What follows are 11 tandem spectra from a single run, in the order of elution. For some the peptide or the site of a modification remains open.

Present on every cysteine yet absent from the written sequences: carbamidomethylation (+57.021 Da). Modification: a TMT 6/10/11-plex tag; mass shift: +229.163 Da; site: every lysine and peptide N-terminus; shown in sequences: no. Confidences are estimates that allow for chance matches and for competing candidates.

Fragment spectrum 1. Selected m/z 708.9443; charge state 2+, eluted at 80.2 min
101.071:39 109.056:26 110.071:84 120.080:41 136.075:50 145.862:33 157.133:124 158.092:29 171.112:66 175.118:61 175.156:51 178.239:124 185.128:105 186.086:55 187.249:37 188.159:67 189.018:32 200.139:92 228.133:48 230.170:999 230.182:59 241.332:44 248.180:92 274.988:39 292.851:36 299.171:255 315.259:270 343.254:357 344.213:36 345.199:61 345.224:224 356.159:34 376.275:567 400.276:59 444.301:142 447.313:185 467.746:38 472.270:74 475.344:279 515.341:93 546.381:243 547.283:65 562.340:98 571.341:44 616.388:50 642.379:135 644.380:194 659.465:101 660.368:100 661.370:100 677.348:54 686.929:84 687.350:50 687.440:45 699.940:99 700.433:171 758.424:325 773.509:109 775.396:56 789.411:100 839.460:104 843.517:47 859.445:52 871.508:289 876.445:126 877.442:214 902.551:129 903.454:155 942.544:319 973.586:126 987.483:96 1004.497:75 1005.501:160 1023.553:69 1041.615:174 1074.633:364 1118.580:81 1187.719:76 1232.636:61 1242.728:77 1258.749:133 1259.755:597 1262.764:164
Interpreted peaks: 376.28 (y1) | 475.34 (y2) | 546.38 (y3) | 659.47 (y4) | 773.51 (y5) | 902.55 (y6) | 973.59 (y7) | 1074.63 (y8) | 343.25 (b1) | 444.30 (b2) | 515.34 (b3) | 644.38 (b4) | 758.42 (b5) | 871.51 (b6) | 942.54 (b7) | 1041.62 (b8) | 315.26 (a1) | 616.39 (a4) | 843.52 (a6) | 699.94 (precursor-H2O(2+)) | 700.43 (precursor-NH3(2+)) | 299.17 (int. NLA) | 230.17 (cleaved tag)
Proposed sequence: ITAENLAVK (high)
Matched intensity: 52%; Source protein: Acetyl-CoA acyltransferase 2 (ACAA2, A0ABI7Y556); Neutral mass: 1415.874 Da; Termini: one end was not made by the enzyme

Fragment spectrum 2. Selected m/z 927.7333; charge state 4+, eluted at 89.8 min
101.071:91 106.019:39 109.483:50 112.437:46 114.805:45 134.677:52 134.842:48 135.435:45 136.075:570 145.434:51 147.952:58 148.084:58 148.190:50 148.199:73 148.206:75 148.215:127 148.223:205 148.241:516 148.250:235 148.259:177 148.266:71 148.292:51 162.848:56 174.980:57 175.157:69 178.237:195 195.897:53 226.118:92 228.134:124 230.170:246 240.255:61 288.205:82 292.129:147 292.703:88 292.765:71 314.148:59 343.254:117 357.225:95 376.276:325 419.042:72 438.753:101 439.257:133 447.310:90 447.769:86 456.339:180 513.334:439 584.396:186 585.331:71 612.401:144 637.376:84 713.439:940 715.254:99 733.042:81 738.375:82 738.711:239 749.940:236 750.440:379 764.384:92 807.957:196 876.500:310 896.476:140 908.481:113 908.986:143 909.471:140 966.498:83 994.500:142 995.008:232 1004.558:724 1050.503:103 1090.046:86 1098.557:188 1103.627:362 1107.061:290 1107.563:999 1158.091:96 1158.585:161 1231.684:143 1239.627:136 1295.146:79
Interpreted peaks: 376.28 (y1) | 513.33 (y2) | 612.40 (y3) | 357.23 (y4(2+)) | 749.94 (y9(2+)) | 908.48 (y12(2+)) | 994.50 (y14(2+)) | 1107.06 (y16(2+)) | 738.38 (y16(3+)) | 343.25 (b1) | 456.34 (b2) | 584.40 (b3) | 713.44 (b4) | 876.50 (b5) | 1004.56 (b6) | 1103.63 (b7) | 1231.68 (b8) | 1098.56 (y16-NH3(2+)) | 226.12 (int. PQ) | 228.13 (int. QV) | 292.13 (int. YQ) | 101.07 (immonium Q) | 136.08 (immonium Y) | 230.17 (cleaved tag) | 750.44 (y9(2+) iso1) | 908.99 (y12(2+) iso1) | 995.01 (y14(2+) iso1)
Proposed sequence: ILQEYQVQYTPQGDSDN(deam)GKENQTVHK (fairly high)
Matched intensity: 53%; Source protein: glutaminase (GLS, A0ABI7ZHV7); Neutral mass: 3706.904 Da

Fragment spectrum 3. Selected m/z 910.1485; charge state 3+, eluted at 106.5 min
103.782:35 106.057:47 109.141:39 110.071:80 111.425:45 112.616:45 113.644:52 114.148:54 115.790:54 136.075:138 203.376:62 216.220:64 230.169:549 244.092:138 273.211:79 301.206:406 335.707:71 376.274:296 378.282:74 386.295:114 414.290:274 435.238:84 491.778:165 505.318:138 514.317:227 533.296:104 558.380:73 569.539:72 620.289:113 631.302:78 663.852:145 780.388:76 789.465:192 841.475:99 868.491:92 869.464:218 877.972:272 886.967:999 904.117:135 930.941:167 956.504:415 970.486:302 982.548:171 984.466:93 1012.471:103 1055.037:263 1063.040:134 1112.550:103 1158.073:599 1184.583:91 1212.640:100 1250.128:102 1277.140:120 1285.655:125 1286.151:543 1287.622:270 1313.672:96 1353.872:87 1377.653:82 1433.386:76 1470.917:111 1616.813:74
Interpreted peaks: 376.27 (y1) | 505.32 (y2) | 789.47 (y5) | 886.97 (y13(2+)) | 1158.07 (y18(2+)) | 301.21 (b1) | 414.29 (b2) | 841.48 (b6) | 956.50 (b7) | 663.85 (b10(2+)) | 970.49 (b15(2+)) | 273.21 (a1) | 386.30 (a2) | 230.17 (cleaved tag)
Proposed sequence: ALPCAVDVRDEQQIN(deam)NAVEK (very low)
Neutral mass: 2727.424 Da

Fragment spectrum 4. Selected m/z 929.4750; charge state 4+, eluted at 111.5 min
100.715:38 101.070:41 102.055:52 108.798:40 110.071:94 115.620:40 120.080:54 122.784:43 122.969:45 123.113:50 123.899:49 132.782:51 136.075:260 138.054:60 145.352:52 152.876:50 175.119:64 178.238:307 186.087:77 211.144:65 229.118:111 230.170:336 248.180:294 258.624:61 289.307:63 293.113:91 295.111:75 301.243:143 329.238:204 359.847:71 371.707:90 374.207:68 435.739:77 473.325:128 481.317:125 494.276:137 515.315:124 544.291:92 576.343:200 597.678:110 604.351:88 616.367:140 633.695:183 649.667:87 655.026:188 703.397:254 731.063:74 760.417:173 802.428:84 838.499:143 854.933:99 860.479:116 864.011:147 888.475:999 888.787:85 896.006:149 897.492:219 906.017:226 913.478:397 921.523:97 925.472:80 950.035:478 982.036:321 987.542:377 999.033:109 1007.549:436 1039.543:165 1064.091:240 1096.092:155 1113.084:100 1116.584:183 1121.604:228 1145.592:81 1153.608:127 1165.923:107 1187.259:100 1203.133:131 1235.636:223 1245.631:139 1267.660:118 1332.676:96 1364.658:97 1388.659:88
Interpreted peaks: nothing assigned
Proposed sequence: unassigned
Neutral mass: 3713.871 Da

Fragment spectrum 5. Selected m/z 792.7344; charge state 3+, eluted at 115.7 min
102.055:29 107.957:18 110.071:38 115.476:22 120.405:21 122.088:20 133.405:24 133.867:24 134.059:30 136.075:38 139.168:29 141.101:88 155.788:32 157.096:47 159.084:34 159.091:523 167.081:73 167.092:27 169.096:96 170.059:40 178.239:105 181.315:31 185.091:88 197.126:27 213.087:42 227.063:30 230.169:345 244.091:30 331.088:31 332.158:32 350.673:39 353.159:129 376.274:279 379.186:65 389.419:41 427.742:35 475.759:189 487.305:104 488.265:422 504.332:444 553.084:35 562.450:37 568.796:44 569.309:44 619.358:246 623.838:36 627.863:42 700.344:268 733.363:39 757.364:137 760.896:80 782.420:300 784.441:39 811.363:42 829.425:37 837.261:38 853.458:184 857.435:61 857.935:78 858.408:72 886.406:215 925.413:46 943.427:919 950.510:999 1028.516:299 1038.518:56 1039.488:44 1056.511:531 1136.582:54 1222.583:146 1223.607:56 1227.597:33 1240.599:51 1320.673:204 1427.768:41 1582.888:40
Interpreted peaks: 376.27 (y1) | 504.33 (y2) | 619.36 (y3) | 782.42 (y4) | 853.46 (y5) | 950.51 (y6) | 475.76 (y6(2+)) | 1136.58 (y7) | 568.80 (y7(2+)) | 1320.67 (y9) | 488.27 (b3) | 700.34 (b5) | 757.36 (b6) | 886.41 (b7) | 943.43 (b8) | 1056.51 (b9) | 1240.60 (b11) | 487.31 (y2-NH3) | 925.41 (b8-H2O) | 1039.49 (b9-NH3) | 1222.58 (b11-H2O) | 858.41 (a7) | 1028.52 (a9) | 141.10 (int. PA-CO) | 157.10 (int. PS-CO) | 167.08 (int. PS-H2O) | 169.10 (int. PA) | 185.09 (int. PS) | 213.09 (int. PN(deam)) | 244.09 (int. DQ) | 332.16 (int. PAY) | 102.06 (immonium E) | 136.08 (immonium Y) | 159.09 (immonium W) | 230.17 (cleaved tag) | 1223.61 (b11-H2O iso1)
Proposed sequence: SGNPN(deam)GEGLPSWPAYDQK (high)
Matched intensity: 82%; Neutral mass: 2375.181 Da

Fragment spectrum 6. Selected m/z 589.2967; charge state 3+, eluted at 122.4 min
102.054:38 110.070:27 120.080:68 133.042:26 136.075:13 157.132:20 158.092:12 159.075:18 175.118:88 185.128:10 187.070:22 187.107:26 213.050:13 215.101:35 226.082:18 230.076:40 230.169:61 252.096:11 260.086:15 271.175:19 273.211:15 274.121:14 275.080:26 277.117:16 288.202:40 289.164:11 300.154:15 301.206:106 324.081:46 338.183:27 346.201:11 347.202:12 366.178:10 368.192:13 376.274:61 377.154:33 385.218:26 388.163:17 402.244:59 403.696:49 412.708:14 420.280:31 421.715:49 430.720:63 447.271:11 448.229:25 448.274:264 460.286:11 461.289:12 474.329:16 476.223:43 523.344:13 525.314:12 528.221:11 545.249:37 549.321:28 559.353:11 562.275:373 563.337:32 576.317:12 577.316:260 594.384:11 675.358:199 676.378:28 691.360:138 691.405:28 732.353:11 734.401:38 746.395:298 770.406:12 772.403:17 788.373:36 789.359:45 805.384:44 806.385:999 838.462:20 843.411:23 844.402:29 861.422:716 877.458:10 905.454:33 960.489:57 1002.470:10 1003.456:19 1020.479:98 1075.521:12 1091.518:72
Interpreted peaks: 175.12 (y1) | 288.20 (y2) | 402.24 (y3) | 562.28 (y4) | 675.36 (y5) | 338.18 (y5(2+)) | 746.40 (y6) | 861.42 (y7) | 960.49 (y8) | 1075.52 (y9) | 301.21 (b1) | 448.27 (b2) | 577.32 (b3) | 691.36 (b4) | 806.39 (b5) | 905.45 (b6) | 1020.48 (b7) | 1091.52 (b8) | 158.09 (y1-NH3) | 271.18 (y2-NH3) | 385.22 (y3-NH3) | 545.25 (y4-NH3) | 843.41 (y7-H2O) | 844.40 (y7-NH3) | 788.37 (b5-H2O) | 789.36 (b5-NH3) | 1002.47 (b7-H2O) | 1003.46 (b7-NH3) | 273.21 (a1) | 420.28 (a2) | 549.32 (a3) | 877.46 (a6) | 157.13 (int. AL-CO) | 159.08 (int. DA-CO) | 185.13 (int. AL) | 187.07 (int. DA) | 187.11 (int. DV-CO) | 215.10 (int. DV) | 230.08 (int. ND) | 274.12 (int. LC) | 275.08 (int. CN) | 277.12 (int. FQ(deam)) | 300.15 (int. DAL) | 388.16 (int. LCN) | 120.08 (immonium F) | 133.04 (immonium C(cam)) | 230.17 (cleaved tag)
Proposed sequence: AFQ(deam)NDVDALCNLR (fairly high); alternatively AFQN(deam)DVDALCNLR (very low)
The peaks do not settle the modification site.
Matched intensity: 83%; Source protein: Propionyl-CoA carboxylase beta chain, mitochondrial (PCCB, A0ABI7ZH36); Neutral mass: 1764.868 Da

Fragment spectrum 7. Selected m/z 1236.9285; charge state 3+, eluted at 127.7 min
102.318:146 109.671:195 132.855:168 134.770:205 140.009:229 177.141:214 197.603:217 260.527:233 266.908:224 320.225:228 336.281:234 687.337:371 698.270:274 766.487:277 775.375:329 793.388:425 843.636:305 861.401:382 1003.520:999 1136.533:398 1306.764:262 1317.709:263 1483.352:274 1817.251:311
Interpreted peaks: 687.34 (y6) | 861.40 (y8) | 1136.53 (y10) | 793.39 (b6) | 1003.52 (b8) | 775.38 (b6-H2O)
Proposed sequence: SSQSSSPLPTVGSSYSSPDYSLQQFSSPESQAR picked at isotope +1 (low)
Neutral mass: 3707.764 Da (M+1 peak)

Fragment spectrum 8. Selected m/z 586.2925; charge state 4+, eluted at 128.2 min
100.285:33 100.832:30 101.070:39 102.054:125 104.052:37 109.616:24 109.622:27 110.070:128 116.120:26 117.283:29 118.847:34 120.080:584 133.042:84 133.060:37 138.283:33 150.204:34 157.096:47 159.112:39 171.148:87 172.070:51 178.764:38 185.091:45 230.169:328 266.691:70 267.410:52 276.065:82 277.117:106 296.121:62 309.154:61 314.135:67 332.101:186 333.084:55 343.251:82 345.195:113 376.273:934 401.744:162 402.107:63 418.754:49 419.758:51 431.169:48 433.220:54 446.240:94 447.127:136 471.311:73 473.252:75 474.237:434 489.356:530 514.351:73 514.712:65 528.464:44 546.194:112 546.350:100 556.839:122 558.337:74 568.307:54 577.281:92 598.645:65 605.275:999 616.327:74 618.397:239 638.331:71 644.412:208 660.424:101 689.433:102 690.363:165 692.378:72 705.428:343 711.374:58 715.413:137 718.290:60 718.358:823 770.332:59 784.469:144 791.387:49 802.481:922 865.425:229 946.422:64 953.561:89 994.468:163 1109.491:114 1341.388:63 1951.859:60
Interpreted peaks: 376.27 (y1) | 489.36 (y2) | 618.40 (y3) | 705.43 (y4) | 802.48 (y5) | 401.74 (y5(2+)) | 345.20 (b1) | 474.24 (b2) | 605.28 (b3) | 718.36 (b4) | 865.43 (b5) | 994.47 (b6) | 1109.49 (b7) | 784.47 (y5-H2O) | 446.24 (a2) | 577.28 (a3) | 690.36 (a4) | 157.10 (int. PS-CO) | 172.07 (int. GN) | 185.09 (int. PS) | 276.07 (int. DC) | 277.12 (int. FE) | 296.12 (int. PSE-H2O) | 314.14 (int. PSE) | 332.10 (int. CGN) | 333.08 (int. DCG) | 431.17 (int. CGNV) | 447.13 (int. DCGN) | 102.05 (immonium E) | 104.05 (immonium M) | 120.08 (immonium F) | 133.04 (immonium C(cam)) | 230.17 (cleaved tag)
Proposed sequence: DEMIFEDCGNVPSEIK picked at isotope +1 (high)
Matched intensity: 72%; Source protein: Sodium/potassium-transporting ATPase subunit beta (ATP1B1, A0ABI7W9M3); Neutral mass: 2341.141 Da (M+1 peak)

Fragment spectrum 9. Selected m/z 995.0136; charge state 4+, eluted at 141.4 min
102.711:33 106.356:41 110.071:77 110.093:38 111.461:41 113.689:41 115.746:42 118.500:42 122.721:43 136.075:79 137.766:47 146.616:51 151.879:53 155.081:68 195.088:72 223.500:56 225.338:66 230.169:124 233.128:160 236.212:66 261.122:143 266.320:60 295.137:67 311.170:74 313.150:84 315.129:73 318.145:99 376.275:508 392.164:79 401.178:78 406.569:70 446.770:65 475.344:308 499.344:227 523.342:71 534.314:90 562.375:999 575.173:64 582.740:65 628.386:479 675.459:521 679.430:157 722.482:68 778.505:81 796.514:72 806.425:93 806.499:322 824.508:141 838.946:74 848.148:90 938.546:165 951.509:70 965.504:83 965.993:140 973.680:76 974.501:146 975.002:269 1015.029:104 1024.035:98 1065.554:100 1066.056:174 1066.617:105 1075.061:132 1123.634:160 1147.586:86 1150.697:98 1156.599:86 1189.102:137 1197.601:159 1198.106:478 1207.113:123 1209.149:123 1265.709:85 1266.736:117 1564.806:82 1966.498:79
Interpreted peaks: 376.28 (y1) | 475.34 (y2) | 562.38 (y3) | 675.46 (y4) | 806.50 (y5) | 1066.62 (y7) | 1123.63 (y8) | 1564.81 (y12) | 965.50 (y15(2+)) | 1015.03 (y16(2+)) | 1065.55 (y17(2+)) | 499.34 (b3) | 628.39 (b4) | 824.51 (b6) | 938.55 (b7) | 1150.70 (b9) | 975.00 (b17(2+)) | 1075.06 (b19(2+)) | 1207.11 (b21(2+)) | 965.99 (b17-H2O(2+)) | 1066.06 (b19-H2O(2+)) | 1147.59 (b20-H2O(2+)) | 1198.11 (b21-H2O(2+)) | 796.51 (a6) | 155.08 (int. GP) | 233.13 (int. PY-CO) | 261.12 (int. PY) | 295.14 (int. PSQ-H2O) | 311.17 (int. PVN) | 313.15 (int. PSQ) | 315.13 (int. QEG) | 318.15 (int. GPY) | 392.16 (int. PYM) | 110.07 (immonium H) | 136.08 (immonium Y) | 230.17 (cleaved tag)
Proposed sequence: GLVEPVNIVDN(deam)GDGTHTVTYTPSQEGPYMISVK (medium)
Neutral mass: 3976.025 Da

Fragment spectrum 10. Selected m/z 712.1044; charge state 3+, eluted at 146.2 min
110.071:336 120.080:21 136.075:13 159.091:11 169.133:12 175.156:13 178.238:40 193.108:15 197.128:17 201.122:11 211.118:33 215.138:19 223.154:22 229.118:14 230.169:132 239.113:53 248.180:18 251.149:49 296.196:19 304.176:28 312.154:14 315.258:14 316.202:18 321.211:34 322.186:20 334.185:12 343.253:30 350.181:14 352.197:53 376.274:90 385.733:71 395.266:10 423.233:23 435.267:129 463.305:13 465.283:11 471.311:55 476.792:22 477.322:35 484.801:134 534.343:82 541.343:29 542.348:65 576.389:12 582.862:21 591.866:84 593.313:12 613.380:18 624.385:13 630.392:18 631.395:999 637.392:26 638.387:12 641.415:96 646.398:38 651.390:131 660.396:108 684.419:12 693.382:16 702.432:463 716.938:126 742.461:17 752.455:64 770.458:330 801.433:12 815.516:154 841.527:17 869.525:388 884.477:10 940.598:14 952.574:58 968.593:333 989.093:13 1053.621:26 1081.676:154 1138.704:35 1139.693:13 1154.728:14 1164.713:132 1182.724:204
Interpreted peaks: 376.27 (y1) | 477.32 (y2) | 1164.71 (y8) | 582.86 (y8(2+)) | 815.52 (b3) | 542.35 (b6(2+)) | 1182.72 (b7) | 591.87 (b7(2+)) | 230.17 (y2-H2O(2+)) | 651.39 (y10-NH3(2+)) | 952.57 (b5-NH3) | 476.79 (b5-NH3(2+)) | 1154.73 (a7) | 120.08 (immonium F)
Proposed sequence: DLKPGNVFLVDTK picked at isotope +1 (fairly high)
Matched intensity: 19%; Source protein: Eukaryotic translation initiation factor 2 alpha kinase 2 (EIF2AK2, A0ABI7XKS8); Neutral mass: 2133.291 Da (M+1 peak)

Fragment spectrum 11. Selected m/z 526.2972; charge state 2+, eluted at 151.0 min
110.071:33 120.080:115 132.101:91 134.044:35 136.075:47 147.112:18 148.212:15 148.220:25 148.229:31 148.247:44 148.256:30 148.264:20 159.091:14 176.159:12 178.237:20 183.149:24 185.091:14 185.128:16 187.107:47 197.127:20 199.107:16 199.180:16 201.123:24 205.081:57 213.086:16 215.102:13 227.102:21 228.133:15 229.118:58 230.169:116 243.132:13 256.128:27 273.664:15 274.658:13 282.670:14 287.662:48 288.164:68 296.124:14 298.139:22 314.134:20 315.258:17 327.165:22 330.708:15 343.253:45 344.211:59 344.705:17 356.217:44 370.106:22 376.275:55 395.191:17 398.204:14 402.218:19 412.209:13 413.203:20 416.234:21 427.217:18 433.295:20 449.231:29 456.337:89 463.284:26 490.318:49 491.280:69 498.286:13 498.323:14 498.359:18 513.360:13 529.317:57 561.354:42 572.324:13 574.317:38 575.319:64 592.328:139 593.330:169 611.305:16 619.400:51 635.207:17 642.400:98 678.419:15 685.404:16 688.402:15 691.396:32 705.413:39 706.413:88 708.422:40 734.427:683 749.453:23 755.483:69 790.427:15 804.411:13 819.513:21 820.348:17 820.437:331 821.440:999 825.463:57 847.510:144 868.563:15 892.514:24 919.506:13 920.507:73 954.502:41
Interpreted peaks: nothing assigned
Proposed sequence: none found
Neutral mass: 1050.580 Da

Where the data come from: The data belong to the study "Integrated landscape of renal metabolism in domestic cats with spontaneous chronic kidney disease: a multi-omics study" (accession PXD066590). Source organism: Felis catus. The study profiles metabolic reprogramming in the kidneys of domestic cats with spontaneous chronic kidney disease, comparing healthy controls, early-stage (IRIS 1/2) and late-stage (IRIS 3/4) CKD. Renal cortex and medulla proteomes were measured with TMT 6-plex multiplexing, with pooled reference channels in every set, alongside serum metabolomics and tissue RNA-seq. Sample details: material: kidney cortex. The proteins were cleaved with trypsin. Run on Orbitrap Fusion Lumos.